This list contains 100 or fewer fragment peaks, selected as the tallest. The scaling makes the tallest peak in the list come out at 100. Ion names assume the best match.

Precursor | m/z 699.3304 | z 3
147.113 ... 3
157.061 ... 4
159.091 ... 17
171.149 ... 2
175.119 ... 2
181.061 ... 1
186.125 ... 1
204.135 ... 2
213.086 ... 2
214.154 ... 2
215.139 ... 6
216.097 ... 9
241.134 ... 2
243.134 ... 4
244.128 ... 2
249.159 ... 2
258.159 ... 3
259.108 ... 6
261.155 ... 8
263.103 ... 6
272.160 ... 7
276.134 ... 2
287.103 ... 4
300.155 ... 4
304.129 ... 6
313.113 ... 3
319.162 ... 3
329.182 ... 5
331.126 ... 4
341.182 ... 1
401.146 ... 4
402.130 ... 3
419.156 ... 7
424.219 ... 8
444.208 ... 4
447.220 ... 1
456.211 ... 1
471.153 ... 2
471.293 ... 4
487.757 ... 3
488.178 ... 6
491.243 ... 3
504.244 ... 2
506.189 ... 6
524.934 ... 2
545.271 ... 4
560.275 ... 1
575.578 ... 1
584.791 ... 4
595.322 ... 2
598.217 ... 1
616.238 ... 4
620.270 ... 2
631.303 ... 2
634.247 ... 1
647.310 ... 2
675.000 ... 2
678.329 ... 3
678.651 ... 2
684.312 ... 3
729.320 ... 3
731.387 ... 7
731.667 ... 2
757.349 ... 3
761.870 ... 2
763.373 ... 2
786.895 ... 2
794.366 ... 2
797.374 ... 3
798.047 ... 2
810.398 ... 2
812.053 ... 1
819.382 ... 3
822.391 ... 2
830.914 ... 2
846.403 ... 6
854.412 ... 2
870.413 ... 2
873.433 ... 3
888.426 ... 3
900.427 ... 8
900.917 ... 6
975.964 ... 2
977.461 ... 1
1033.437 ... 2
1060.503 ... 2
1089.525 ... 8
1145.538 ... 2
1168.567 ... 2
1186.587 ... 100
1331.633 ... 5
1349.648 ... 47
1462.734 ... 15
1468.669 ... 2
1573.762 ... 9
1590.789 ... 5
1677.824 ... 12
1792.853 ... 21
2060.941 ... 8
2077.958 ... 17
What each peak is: 147.113 y1 | 204.135 y2 | 261.155 y3 | 424.219 y4 | 731.387 y7 | 846.403 y8 | 487.757 y9 2+ | 1089.525 y10 | 545.271 y10 2+ | 1186.587 y11 | 1349.648 y12 | 1462.734 y13 | 1590.789 y14 | 1677.824 y15 | 1792.853 y16 | 647.310 y17 3+ | 157.061 b1 | 304.129 b2 | 419.156 b3 | 506.189 b4 | 634.247 b5 | 186.125 y2-H2O | 244.128 y3-NH3 | 1168.567 y11-H2O | 584.791 y11-H2O 2+ | 1331.633 y12-H2O | 1573.762 y14-NH3 | 786.895 y14-H2O 2+ | 287.103 b2-NH3 | 401.146 b3-H2O | 402.130 b3-NH3 | 488.178 b4-H2O | 616.238 b5-H2O | 729.320 b6-H2O | 276.134 a2 | 213.086 int(PD) | 216.097 int(SQ) | 263.103 int(FD) | 313.113 int(DSQ-H2O) | 329.182 int(SQI) | 331.126 int(DSQ) | 341.182 int(PDK) | 444.208 int(DSQI) | 456.211 int(PDKD) | 504.244 int(YPDK)
Suggested sequence: [Formyl]-QFDSQIYPDKDHGIYGGK - 85%
Mods: formylation on the N-terminus
Chemical formula: C94H134N24O31
Mass error: +2.2 ppm
Bond coverage: 15 of 17
Taxon: Flavobacterium johnsoniae
Measured neutral mass: 2094.969 Da
Order taken from the database: H12-I14

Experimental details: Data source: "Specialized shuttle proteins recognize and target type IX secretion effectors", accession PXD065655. The sample was prepared from Flavobacterium johnsoniae. Recorded for this sample: strain: CJ1827 (streptomycin-resistant derivative of ATCC 17061); material: cell lysate; medium: Casitone Yeast Extract (CYE); extract: anti-GFP co-immunoprecipitation after DSSO cross-linking. Protein cleavage by trypsin. Acquisition instrument: Q Exactive Plus. Charge deconvolution was applied to those fragments whose charge was readable.